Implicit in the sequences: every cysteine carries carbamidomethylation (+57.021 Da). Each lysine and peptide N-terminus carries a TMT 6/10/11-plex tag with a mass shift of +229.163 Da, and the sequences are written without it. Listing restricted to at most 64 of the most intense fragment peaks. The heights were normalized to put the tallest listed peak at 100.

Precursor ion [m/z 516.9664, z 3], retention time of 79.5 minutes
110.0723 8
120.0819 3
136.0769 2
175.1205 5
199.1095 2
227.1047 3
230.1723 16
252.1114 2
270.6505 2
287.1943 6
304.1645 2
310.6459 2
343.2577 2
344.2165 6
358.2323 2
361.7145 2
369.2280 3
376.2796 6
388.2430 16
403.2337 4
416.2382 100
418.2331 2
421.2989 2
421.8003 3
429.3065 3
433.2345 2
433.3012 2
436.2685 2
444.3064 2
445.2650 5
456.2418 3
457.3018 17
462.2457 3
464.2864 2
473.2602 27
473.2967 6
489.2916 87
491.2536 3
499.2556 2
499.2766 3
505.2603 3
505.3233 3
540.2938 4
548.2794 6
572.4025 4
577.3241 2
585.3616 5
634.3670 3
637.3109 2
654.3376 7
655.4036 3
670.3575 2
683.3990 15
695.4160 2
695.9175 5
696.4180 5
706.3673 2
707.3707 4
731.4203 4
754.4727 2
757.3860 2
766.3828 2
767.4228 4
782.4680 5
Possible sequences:
#1 NLPEVLNHVQ(deam)R, probability 0.99
Modified residues: deamidation on Q10
Mass error: +9.7 ppm
Share of listed intensity explained: 23%
Bonds covered: 9 of 10
Protein: Precorrin-2 C20-methyltransferase (Dhaf_1297, B8G235)
Residues: 194-204
Species: Desulfitobacterium hafniense
Neutral mass: 1547.877 Da
Residues whose order the peaks leave open: P3-E4
Marked peaks:
  110.0723 immonium H
  175.1205 y1
  230.1723 cleaved tag
  270.6505 y4++
  304.1645 y2
  344.2165 b1
  403.2337 y3
  429.3065 a2
  457.3018 b2
  540.2938 y4
  637.3109 y5-NH3
  654.3376 y5
  655.4036 a4
  683.3990 b4
  754.4727 a5
  767.4228 y6
  782.4680 b5

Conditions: Material from Desulfitobacterium hafniense DCB-2 was analysed. Sample details: strain: DCB-2; material: cells; extract: OFF-Gel peptide fraction; fraction: 05. Enzyme: trypsin. The spectra come from Orbitrap Fusion Lumos, and fragmentation was by HCD.